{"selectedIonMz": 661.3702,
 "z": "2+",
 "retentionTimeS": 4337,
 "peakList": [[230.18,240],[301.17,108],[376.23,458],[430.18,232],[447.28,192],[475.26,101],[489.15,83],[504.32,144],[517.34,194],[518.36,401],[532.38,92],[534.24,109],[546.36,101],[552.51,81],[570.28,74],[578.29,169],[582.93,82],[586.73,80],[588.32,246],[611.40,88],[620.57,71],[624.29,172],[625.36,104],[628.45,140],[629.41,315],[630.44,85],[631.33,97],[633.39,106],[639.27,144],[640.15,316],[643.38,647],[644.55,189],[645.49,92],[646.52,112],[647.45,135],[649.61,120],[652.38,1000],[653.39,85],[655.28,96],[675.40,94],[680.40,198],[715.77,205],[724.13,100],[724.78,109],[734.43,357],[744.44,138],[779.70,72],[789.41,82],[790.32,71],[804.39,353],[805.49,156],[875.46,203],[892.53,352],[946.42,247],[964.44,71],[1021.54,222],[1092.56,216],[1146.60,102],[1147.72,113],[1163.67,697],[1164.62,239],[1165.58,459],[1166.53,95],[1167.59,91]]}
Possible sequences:
  (tmt)-AESASEAAK(tmt) - 0.99
PTMs: a TMT 6/10/11-plex tag on the N-terminus and a TMT 6/10/11-plex tag on K9 | Chemical formula: C50[13C]8H98N12[15N]2O20 | Calculated monoisotopic mass: 1320.7291 Da | Precursor error: -2.5 ppm | Intensity explained: 41% | Backbone bonds with an ion: 8 of 8 | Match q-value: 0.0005 | Protein match: B-cell receptor-associated protein (Bcap31, A0A0G2JXK2) | Precursor neutral mass: 1320.726 Da | Specificity: one end was not made by the enzyme
Fragment annotation: 301.17 [b(1)], 376.23 [y(1)], 430.18 [b(2)], 447.28 [y(2)], 517.34 [b(3)], 518.36 [y(3)], 570.28 [b(4)-H2O], 588.32 [b(4)], 647.45 [y(4)], 652.38 [prec-H2O 2+], 675.40 [b(5)], 734.43 [y(5)], 804.39 [b(6)], 805.49 [y(6)], 875.46 [b(7)], 892.53 [y(7)], 946.42 [b(8)], 1021.54 [y(8)]

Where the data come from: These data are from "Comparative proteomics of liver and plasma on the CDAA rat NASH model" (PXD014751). Species of origin: Rattus norvegicus. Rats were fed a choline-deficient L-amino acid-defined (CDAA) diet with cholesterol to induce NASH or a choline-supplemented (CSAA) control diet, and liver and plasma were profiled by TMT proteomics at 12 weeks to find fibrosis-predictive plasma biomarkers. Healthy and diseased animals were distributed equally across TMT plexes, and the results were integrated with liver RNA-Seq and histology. Liver homogenised, or plasma depleted of six abundant proteins; SDS denaturation, TCEP/iodoacetamide, acetone precipitation, trypsin/LysC digest, TMT labelling, high-pH reversed-phase fractionation into 8 fractions; nanoLC C18 75 cm, Orbitrap Fusion Lumos SPS-MS3. Sample details: strain: Han Wistar (RjHan:WI); time: 12 weeks on diet; diet: CDAA and CSAA animals mixed in one TMT plex. The protease here was trypsin. Fragmentation was carried out by CID, with Orbitrap Fusion Lumos as the instrument. MS2 resolution: low (0.5 m/z tolerance).